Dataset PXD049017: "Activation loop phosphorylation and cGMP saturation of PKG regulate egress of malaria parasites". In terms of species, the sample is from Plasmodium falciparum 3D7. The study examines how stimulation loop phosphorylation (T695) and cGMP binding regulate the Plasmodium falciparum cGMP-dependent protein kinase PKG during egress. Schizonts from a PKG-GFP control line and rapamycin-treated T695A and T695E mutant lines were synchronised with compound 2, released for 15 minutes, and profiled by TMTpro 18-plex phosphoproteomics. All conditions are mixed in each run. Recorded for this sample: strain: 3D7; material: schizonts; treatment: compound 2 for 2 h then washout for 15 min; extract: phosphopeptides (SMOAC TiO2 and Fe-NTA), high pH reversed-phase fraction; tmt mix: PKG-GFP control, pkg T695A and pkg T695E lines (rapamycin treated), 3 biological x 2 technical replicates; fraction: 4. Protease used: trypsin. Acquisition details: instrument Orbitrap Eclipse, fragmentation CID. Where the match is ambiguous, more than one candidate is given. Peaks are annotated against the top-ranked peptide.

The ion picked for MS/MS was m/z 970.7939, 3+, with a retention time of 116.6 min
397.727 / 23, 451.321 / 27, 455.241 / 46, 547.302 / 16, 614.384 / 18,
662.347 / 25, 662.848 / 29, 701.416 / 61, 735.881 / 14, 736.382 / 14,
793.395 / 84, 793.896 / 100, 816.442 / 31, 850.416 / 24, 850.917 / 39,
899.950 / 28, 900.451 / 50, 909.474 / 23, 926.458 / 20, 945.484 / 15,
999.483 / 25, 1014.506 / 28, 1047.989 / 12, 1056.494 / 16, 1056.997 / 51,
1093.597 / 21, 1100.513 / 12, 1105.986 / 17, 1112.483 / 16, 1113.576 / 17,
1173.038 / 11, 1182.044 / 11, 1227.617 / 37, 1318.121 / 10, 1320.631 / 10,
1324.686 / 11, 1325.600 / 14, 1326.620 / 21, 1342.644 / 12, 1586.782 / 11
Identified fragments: 397.727: b4++; 451.321: y1+; 455.241: b5++; 547.302: b7++; 614.384: y2+; 662.347: b9++; 662.848: b9++ M+1; 701.416: y3+; 735.881: b10++; 736.382: b10++ M+1; 793.395: b11++; 793.896: b11++ M+1; 816.442: y4+; 850.416: b12++; 850.917: b12++ M+1; 899.950: b13++; 900.451: b13++ M+1; 909.474: b5+; 945.484: y5+; 1014.506: y6-H3PO4+; 1056.494: b16-H3PO4++; 1093.597: b7+; 1112.483: y6+; 1113.576: y7-H3PO4+; 1227.617: y8-H3PO4+; 1325.600: y8+; 1342.644: y9-H3PO4+
Proposed sequence: [TMTpro]-RAFDDAITEFDNVS[Phospho]EDSYK[TMTpro] [near certain]
PTMs: a TMTpro tag on the N-terminus, phosphorylation on S14 and a TMTpro tag on K19
Monoisotopic mass: 2909.3617 Da
Mass error: -0.6 ppm
Intensity explained: 79%
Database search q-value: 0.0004
From protein: 14-3-3 protein I (14-3-3I, C0H4V6)
Position in protein: 209-227
Organism: Plasmodium falciparum
Residues the ladder does not order: R1-D4, A6-I7, T8-E9